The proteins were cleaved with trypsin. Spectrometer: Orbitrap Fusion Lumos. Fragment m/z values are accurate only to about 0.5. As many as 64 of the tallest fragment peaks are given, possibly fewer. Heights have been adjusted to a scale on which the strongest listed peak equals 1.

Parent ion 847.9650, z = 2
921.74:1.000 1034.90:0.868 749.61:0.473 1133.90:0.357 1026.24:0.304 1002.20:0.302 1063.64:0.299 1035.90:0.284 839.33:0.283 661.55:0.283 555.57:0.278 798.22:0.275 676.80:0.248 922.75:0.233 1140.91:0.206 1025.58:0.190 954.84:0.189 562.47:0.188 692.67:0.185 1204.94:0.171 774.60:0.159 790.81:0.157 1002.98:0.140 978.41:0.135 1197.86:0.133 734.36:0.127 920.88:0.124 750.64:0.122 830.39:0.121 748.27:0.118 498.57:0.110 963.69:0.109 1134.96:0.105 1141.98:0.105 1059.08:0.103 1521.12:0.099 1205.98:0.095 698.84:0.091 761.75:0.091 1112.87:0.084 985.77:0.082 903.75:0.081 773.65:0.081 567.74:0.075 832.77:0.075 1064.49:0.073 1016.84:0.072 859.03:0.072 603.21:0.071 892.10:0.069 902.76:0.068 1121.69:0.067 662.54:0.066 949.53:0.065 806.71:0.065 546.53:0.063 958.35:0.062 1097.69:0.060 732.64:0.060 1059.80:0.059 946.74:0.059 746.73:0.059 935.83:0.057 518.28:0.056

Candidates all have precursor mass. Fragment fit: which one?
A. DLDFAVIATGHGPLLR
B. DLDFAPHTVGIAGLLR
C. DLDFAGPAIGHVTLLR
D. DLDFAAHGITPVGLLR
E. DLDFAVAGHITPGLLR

Result: A, DLDFAVIATGHGPLLR. Matched b and y ions per candidate: 21 for A, 11 for B, 9 for C, 9 for D and 16 for E.

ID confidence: 99%
Annotated peaks:
* 921.74 = y9
* 1034.90 = y10
* 749.61 = y7
* 1133.90 = y11
* 1035.90 = y10 isotope
* 839.33 = parent-H2O(2+)
* 661.55 = b6
* 555.57 = y5
* 676.80 = y13(2+)
* 922.75 = y9 isotope
* 1140.91 = b11
* 562.47 = b5
* 692.67 = y6
* 1204.94 = y12
* 774.60 = b7
* 790.81 = y15(2+)
* 1197.86 = b12
* 734.36 = y14(2+)
* 750.64 = y7 isotope
* 498.57 = y4
* 1134.96 = y11 isotope
* 1141.98 = b11 isotope
* 1521.12 = b15
* 1205.98 = y12 isotope
* 985.77 = b10-H2O
* 903.75 = y9-H2O
* 567.74 = y11(2+)
* 832.77 = y8-H2O
* 1016.84 = y10-H2O
* 603.21 = y12(2+)
* 662.54 = b6 isotope
* 732.64 = y7-NH3
* 946.74 = b9
* 746.73 = a7
* 518.28 = y10(2+)